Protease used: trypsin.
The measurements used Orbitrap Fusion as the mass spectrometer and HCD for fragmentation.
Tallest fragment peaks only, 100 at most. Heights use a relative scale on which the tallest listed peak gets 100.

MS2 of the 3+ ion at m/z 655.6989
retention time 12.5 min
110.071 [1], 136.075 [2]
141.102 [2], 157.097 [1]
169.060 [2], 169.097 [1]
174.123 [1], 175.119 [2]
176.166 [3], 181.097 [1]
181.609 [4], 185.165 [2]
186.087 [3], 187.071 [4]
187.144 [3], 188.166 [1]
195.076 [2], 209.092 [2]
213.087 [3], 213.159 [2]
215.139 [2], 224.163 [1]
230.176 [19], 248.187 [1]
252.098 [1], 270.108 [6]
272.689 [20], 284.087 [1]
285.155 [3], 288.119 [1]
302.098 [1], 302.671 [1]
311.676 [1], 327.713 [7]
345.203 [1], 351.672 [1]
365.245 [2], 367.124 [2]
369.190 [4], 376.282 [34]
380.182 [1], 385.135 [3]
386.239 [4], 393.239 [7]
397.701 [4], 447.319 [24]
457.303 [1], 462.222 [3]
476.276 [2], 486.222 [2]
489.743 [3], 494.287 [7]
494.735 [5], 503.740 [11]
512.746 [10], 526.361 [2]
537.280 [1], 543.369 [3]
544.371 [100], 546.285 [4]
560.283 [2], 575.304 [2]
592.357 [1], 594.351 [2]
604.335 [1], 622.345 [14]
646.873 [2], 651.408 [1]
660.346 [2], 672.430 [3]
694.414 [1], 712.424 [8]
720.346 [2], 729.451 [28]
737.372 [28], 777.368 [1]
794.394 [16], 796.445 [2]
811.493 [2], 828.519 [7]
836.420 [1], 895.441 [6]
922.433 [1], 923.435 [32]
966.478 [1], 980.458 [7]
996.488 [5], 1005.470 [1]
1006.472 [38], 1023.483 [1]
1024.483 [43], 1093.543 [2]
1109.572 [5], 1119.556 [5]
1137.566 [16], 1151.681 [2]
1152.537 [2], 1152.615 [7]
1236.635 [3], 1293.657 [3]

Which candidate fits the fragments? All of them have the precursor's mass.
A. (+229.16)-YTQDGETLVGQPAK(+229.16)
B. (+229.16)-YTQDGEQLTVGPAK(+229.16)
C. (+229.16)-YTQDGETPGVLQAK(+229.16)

A fits best. Matched fragment ions of the b and y series: 18 for A, 11 for B and 10 for C.

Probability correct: 99%
Labelled peaks: 376.282 y1, 447.319 y2, 224.163 y2²⁺, 544.371 y3, 272.689 y3²⁺, 672.430 y4, 729.451 y5, 828.519 y6, 393.239 b1, 494.287 b2, 622.345 b3, 737.372 b4, 794.394 b5, 923.435 b6, 1024.483 b7, 1137.566 b8, 1236.635 b9, 1293.657 b10, 526.361 y3-H2O, 712.424 y5-NH3, 811.493 y6-NH3, 476.276 b2-H2O, 604.335 b3-H2O, 720.346 b4-NH3, 777.368 b5-NH3, 1006.472 b7-H2O, 1119.556 b8-H2O, 365.245 a1, 594.351 a3, 895.441 a6, 996.488 a7, 1109.572 a8, 141.102 int. PA-CO, 157.097 int. VG, 169.060 int. GE-H2O, 169.097 int. PA, 185.165 int. LV-CO, 186.087 int. GQ, 187.071 int. GE, 187.144 int. TL-CO, 213.159 int. LV, 215.139 int. TL, 270.108 int. GET-H2O, 284.087 int. DGE-H2O, 285.155 int. VGQ, 288.119 int. GET, 302.098 int. DGE, 136.075 imm. Y